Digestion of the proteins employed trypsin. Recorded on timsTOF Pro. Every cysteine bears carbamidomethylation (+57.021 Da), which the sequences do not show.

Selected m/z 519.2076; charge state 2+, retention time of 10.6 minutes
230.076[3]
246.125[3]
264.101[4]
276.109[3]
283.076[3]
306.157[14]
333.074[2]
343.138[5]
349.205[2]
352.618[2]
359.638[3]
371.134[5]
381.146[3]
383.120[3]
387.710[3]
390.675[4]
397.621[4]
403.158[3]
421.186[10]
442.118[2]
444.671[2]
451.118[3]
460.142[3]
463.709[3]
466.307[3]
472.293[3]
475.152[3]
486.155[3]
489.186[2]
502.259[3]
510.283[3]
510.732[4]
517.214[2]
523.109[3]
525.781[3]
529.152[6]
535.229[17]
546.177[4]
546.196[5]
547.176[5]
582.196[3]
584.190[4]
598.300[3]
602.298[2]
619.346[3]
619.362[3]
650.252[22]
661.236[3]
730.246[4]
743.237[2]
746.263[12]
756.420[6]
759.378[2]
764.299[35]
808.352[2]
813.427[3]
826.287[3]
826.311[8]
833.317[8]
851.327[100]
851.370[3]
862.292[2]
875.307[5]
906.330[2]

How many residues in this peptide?
8 residues.

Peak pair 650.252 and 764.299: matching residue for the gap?
The gap is 114.047, which matches asparagine (N), residue mass 114.043.

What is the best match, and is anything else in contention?
WSNDNDMR (99%)

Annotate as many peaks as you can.
306.157 is y2, 421.186 is y3, 535.229 is y4, 650.252 is y5, 764.299 is y6, 851.327 is y7, 517.214 is y4-H2O, 833.317 is y7-H2O, 371.134 is b3-NH3, 486.155 is b4-NH3, 246.125 is a2, 230.076 is internal ND

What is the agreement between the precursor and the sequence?
The mass error is -2.5 ppm, as the calculated m/z is 519.2089.

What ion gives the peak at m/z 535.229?
m/z 535.229, ion y4, the last 4 residues (NDMR), charge 1+.